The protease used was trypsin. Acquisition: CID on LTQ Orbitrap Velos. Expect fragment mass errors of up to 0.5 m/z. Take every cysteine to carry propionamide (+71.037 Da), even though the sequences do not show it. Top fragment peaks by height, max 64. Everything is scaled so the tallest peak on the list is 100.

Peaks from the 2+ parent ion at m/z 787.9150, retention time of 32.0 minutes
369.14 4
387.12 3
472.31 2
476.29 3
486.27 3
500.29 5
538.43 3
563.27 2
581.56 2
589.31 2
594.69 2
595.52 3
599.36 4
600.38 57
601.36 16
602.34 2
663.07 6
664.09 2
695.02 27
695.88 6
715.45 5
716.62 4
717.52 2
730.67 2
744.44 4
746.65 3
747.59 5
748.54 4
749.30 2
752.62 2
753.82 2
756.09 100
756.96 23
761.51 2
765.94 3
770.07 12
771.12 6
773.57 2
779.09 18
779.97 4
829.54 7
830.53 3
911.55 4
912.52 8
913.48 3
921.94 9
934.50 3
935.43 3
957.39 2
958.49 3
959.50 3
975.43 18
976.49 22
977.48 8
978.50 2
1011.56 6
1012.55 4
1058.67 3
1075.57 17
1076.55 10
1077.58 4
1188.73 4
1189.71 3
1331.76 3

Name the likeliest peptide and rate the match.
ADSLIVM(+15.99)NDPSLKR
ID confidence: 99%

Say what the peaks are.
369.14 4 b4-H2O
387.12 3 b4
472.31 2 a5
476.29 3 unknown
486.27 3 y4-NH3
500.29 5 b5
538.43 3 y9²⁺
563.27 2 unknown
581.56 2 unknown
589.31 2 unknown
594.69 2 unknown
595.52 3 unknown
599.36 4 b6
600.38 57 y5
601.36 16 y5 13C
602.34 2 unknown
663.07 6 unknown
664.09 2 unknown
695.02 27 y12²⁺
695.88 6 unknown
715.45 5 y6
716.62 4 unknown
717.52 2 unknown
730.67 2 unknown
744.44 4 unknown
746.65 3 unknown
747.59 5 unknown
748.54 4 unknown
749.30 2 unknown
752.62 2 unknown
753.82 2 unknown
756.09 100 unknown
756.96 23 unknown
761.51 2 unknown
765.94 3 unknown
770.07 12 unknown
771.12 6 unknown
773.57 2 unknown
779.09 18 p-H2O²⁺
779.97 4 unknown
829.54 7 y7
830.53 3 y7 13C
911.55 4 unknown
912.52 8 unknown
913.48 3 unknown
921.94 9 unknown
934.50 3 unknown
935.43 3 unknown
957.39 2 unknown
958.49 3 unknown
959.50 3 y8-NH3
975.43 18 b9
976.49 22 y8
977.48 8 y8 13C
978.50 2 unknown
1011.56 6 unknown
1012.55 4 unknown
1058.67 3 unknown
1075.57 17 y9
1076.55 10 y9 13C
1077.58 4 unknown
1188.73 4 y10
1189.71 3 y10 13C
1331.76 3 unknown

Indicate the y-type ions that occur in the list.
y5, y6, y7, y8, y9, y10 and y12.

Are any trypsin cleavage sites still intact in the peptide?
1 found, after K13.